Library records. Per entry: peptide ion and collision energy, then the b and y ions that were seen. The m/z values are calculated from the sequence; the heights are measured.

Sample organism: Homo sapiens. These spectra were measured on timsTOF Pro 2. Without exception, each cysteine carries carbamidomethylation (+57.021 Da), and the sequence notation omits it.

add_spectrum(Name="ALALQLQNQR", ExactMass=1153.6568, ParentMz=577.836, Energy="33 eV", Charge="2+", mz_array=[256.166, 369.250, 417.220, 497.308, 545.279, 610.392, 658.363, 786.422, 852.494, 899.506, 970.543, 1083.627], intensity_array=[196, 178, 248, 234, 410, 350, 999, 261, 223, 192, 292, 182], annotation=["b3", "b4", "y3", "b5", "y4", "b6", "y5", "y6", "b8", "y7", "y8", "y9"])

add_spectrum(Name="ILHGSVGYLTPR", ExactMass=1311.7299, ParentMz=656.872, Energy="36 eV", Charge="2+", mz_array=[364.234, 421.256, 508.288, 664.378, 706.388, 805.457, 892.489, 949.510, 1086.569], intensity_array=[856, 646, 844, 369, 441, 357, 583, 999, 369], annotation=["b3", "b4", "b5", "b7", "y6", "y7", "y8", "y9", "y10"])

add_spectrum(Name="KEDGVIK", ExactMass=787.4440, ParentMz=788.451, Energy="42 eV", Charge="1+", mz_array=[260.197, 359.265, 373.172, 416.287, 430.193, 529.262, 531.314, 642.346], intensity_array=[825, 923, 895, 906, 575, 999, 807, 935], annotation=["y2", "y3", "b3", "y4", "b4", "b5", "y5", "b6"])

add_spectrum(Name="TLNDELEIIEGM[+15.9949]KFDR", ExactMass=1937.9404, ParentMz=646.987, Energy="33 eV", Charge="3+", mz_array=[215.139, 290.146, 437.214, 562.792, 565.309, 573.251, 627.313, 683.855, 712.345, 769.366, 805.890, 815.378, 862.912, 898.409, 1011.493, 1124.577], intensity_array=[999, 369, 663, 794, 439, 803, 415, 686, 742, 471, 677, 336, 285, 602, 98, 364], annotation=["b2", "y2", "y3", "y9^2+", "y4", "b5", "y10^2+", "y11^2+", "y5", "y6", "y13^2+", "b7", "y14^2+", "y7", "y8", "y9"])

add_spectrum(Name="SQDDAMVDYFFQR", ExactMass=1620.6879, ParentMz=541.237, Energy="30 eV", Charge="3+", mz_array=[303.178, 450.246, 517.189, 597.314, 760.378, 862.325, 875.405], intensity_array=[958, 987, 805, 999, 764, 540, 811], annotation=["y2", "y3", "b5", "y4", "y5", "b8", "y6"])

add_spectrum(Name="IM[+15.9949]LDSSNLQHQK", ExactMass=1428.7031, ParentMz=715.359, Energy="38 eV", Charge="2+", mz_array=[412.230, 653.373, 854.448, 941.480, 1056.507, 1169.591, 1283.605], intensity_array=[999, 766, 299, 387, 802, 642, 481], annotation=["y3", "y5", "y7", "y8", "y9", "y10", "b11"])

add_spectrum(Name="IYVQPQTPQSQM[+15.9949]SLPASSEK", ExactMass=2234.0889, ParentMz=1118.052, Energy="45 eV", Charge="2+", mz_array=[277.155, 376.223, 504.282, 601.334, 618.309, 731.393, 818.425, 830.441, 927.493, 1180.551, 1270.643], intensity_array=[533, 440, 999, 581, 455, 552, 511, 365, 283, 112, 198], annotation=["b2", "b3", "b4", "b5", "y6", "y7", "y8", "b7", "b8", "y11", "b11"])

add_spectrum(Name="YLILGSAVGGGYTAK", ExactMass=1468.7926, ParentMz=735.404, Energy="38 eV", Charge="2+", mz_array=[390.239, 596.304, 653.325, 823.431, 910.463, 967.484, 1080.568, 1193.652], intensity_array=[814, 449, 286, 999, 517, 348, 595, 404], annotation=["b3", "y6", "y7", "y9", "y10", "y11", "y12", "y13"])

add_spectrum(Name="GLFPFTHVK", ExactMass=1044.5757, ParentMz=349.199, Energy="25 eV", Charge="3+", mz_array=[364.708, 383.240, 438.242, 484.288, 631.356, 728.409], intensity_array=[999, 897, 648, 950, 999, 891], annotation=["y6^2+", "y3", "y7^2+", "y4", "y5", "y6"])

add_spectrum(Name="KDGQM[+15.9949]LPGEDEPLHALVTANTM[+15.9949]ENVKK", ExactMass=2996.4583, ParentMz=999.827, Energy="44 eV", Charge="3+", mz_array=[374.276, 689.329, 764.397, 786.414, 817.878, 923.954, 1151.573, 1155.076, 1216.515, 1250.641, 1434.762], intensity_array=[999, 678, 903, 431, 855, 493, 274, 841, 527, 719, 979], annotation=["y3", "b6", "y6", "y14^2+", "b15^2+", "b17^2+", "y10", "y21^2+", "b11", "y11", "y13"])

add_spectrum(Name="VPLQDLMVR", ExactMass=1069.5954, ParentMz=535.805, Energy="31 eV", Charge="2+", mz_array=[518.312, 553.298, 633.339, 761.397, 797.423, 874.482, 896.491, 971.534], intensity_array=[984, 724, 565, 521, 999, 666, 427, 362], annotation=["y4", "b5", "y5", "y6", "b7", "y7", "b8", "y8"])